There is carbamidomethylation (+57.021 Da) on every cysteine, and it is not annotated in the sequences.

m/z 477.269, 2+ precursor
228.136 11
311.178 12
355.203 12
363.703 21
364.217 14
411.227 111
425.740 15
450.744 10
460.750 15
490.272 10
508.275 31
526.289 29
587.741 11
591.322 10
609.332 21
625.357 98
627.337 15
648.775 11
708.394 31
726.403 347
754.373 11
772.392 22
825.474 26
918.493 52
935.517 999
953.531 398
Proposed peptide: QVTK[hydroxyisobutyryl]TYK - highly likely
Molecular formula: C43H72N10O14 | Monoisotopic mass: 952.5229 Da | Share of listed intensity explained: 46% | Bonds covered: 4 of 6 | Neutral mass: 952.523 Da | Residues whose order the peaks leave open: T5-K7
Assigned peaks: {"411.23": "y3", "625.36": "y4", "726.40": "y5", "363.70": "y5²⁺", "825.47": "y6", "228.14": "b2", "708.39": "y5-H2O", "526.29": "b4-NH3", "627.34": "b5-NH3", "953.53": "precursor"}

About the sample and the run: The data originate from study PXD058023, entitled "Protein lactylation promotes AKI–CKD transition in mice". Sample source (organism): Mus musculus. Sample details: material: kidney. The protease used was trypsin. Spectrometer: timsTOF Pro. Multiply charged fragments may be listed at their singly charged m/z, since the data were charge-deconvoluted.